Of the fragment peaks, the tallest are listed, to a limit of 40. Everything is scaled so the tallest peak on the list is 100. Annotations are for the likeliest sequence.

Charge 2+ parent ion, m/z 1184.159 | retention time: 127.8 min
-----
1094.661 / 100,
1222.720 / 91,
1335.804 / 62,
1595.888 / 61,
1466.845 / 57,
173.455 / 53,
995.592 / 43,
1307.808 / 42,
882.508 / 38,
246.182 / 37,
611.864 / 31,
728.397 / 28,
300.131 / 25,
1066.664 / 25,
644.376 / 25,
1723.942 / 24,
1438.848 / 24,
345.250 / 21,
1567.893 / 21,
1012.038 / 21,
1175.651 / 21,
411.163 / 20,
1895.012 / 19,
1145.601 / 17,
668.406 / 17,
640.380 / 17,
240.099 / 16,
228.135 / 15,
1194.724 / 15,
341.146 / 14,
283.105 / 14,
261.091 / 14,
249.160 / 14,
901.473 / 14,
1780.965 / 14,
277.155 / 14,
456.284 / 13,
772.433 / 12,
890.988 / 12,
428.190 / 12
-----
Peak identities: 246.182 -> y2, 345.250 -> y3, 644.376 -> y6, 772.433 -> y7, 901.473 -> y8, 1145.601 -> y10, 640.380 -> b6, 882.508 -> b8, 995.592 -> b9, 1094.661 -> b10, 1222.720 -> b11, 611.864 -> b11 2+, 1335.804 -> b12, 668.406 -> b12 2+, 1466.845 -> b13, 1595.888 -> b14, 1723.942 -> b15, 1780.965 -> b16, 890.988 -> b16 2+, 1895.012 -> b17, 1012.038 -> b18 2+, 456.284 -> y4-NH3, 1066.664 -> a10, 1194.724 -> a11, 1307.808 -> a12, 1438.848 -> a13, 1567.893 -> a14, 1175.651 -> precursor-NH3 2+, 228.135 -> internal-VQ, 261.091 -> internal-ME, 300.131 -> internal-QGN, 428.190 -> internal-QGNQ
Peptide matches:
#1 ALEGLRLELVQLMEQGNQVVK | 99%
Modified residues: none
Chemical formula: C103H179N29O32S
Calculated monoisotopic mass: 2366.2992 Da
Bonds covered: 13 of 20
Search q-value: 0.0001
Protein match: Autotransporter beta-domain protein (HMPREF0397_1283, D5RDJ8)
Species: Fusobacterium nucleatum
Neutral mass: 2366.303 Da
Order not fixed by the main ion series: A1-R6, L7-E8, V20-K21

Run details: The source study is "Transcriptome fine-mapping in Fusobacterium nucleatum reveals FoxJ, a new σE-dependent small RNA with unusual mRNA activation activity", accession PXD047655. The sample was obtained from Fusobacterium nucleatum subsp. nucleatum ATCC 23726. Sample details: strain: ATCC 23726; material: cells; genome: NZ_CP028109.1. The digestion used trypsin. Mass spectrometer: Orbitrap Fusion. Fragmentation method: HCD.